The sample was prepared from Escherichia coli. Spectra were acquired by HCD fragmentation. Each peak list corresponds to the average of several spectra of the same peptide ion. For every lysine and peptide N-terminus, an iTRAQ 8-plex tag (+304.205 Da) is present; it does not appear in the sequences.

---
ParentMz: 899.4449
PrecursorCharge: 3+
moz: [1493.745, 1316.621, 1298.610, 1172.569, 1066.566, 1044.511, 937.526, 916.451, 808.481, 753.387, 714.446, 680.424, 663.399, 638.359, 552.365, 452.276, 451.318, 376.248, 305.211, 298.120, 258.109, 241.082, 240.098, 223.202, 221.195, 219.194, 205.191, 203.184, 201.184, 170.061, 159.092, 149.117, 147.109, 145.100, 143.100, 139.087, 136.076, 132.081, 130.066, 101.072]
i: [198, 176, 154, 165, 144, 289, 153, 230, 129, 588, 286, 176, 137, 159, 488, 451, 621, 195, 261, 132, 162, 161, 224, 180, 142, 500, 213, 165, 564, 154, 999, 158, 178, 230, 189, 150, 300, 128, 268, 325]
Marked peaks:
- 451.318: y_1
- 552.365: y_2
- 680.424: y_3
- 808.481: y_4
- 937.526: y_5
- 1066.566: y_6
- 452.276: b_1
- 638.359: b_2
- 753.387: b_3
- 916.451: b_4
- 1044.511: b_5
- 1172.569: b_6
- 1316.621: b_8
- 663.399: y_3-NH3
- 1298.610: b_8-H2O
- 240.098: internal QE-H2O
- 258.109: internal QE
- 101.072: immonium Q
- 136.076: immonium Y
- 159.092: immonium W
- 305.211: whole tag
Match: FWDYQQGSWQEEQQTK (prob. 0.99)
Formula: C108[13C]14H174N30[15N]2O37
Theoretical neutral mass: 2695.3128 Da
From protein: PEP-dependent dihydroxyacetone kinase, dihydroxyacetone-binding subunit DhaK (dhaK, P76015)
Residues whose order the peaks leave open: G7-S8, W9-Q10